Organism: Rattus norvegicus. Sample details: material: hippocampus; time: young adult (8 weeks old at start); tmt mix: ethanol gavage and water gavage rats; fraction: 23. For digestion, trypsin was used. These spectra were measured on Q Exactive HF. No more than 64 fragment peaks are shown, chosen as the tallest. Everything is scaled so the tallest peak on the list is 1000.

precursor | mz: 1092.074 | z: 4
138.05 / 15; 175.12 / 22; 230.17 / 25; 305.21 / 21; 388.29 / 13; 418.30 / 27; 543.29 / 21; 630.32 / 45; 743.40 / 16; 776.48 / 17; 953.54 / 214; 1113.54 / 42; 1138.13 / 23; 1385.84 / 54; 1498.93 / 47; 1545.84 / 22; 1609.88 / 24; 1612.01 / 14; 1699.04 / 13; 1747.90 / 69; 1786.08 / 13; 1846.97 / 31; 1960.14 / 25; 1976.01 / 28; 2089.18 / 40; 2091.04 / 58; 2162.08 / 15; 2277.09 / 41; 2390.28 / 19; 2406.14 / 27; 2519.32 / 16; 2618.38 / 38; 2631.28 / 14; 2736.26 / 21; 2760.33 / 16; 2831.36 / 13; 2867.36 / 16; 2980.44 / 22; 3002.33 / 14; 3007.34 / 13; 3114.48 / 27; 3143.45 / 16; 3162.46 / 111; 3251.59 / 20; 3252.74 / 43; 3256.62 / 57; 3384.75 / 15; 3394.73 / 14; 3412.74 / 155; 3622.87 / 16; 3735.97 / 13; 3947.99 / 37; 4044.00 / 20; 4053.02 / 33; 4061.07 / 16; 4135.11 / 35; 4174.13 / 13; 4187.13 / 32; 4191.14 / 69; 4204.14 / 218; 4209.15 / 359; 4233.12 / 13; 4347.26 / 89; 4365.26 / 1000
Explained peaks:
175.12,y1 +R
543.29,y5
630.32,y6 +S
743.40,y7 +I
953.54,y9 +PL
1385.84,y10 +K(+304.21)
1498.93,y11 +L
1612.01,y12 +I
1699.04,y13 +S
1786.08,y14 +S
1960.14,y16 +SS
2089.18,y17 +E
1138.13,y19++ +AD
2390.28,y20 +N(+0.98)
2519.32,y21 +E
2618.38,y22 +V
3252.74,y25 +K(+304.21)SD
3947.99,y31
418.30,b1 +(+304.21)-I
1113.54,b7
1545.84,b8 +K(+304.21)
1747.90,b10 +SD
1846.97,b11 +V
1976.01,b12 +E
2091.04,b13 +N(+0.98)
2162.08,b14 +A
2277.09,b15 +D
2406.14,b16 +E
2867.36,b21
2980.44,b22 +L
3412.74,b23 +K(+304.21)
3622.87,b25 +PL
3735.97,b26 +I
4191.14,b31
2736.26,b20-H2O
3394.73,b23-H2O
4174.13,b31-NH3
3384.75,a23
4365.26,prec
305.21,cleaved tag
Candidate sequences: {"(+304.21)-ISENYSDK(+304.21)SDVEN(+0.98)ADESSSSILK(+304.21)PLISPAAER": "99%"}
Modifications: a TMTpro tag on the N-terminus, a TMTpro tag on K8, deamidation on N13 and a TMTpro tag on K23
Chemical formula: C169[13C]21H309N41[15N]6O68
Calculated mass: 4364.2693 Da
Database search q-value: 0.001
Source protein: Electrogenic sodium bicarbonate cotransporter 1 (Slc4a4, Q9JI66)
Observed mass: 4364.267 Da
Order taken from the database: S2-D7, S9-D10, P24-L25, P28-E31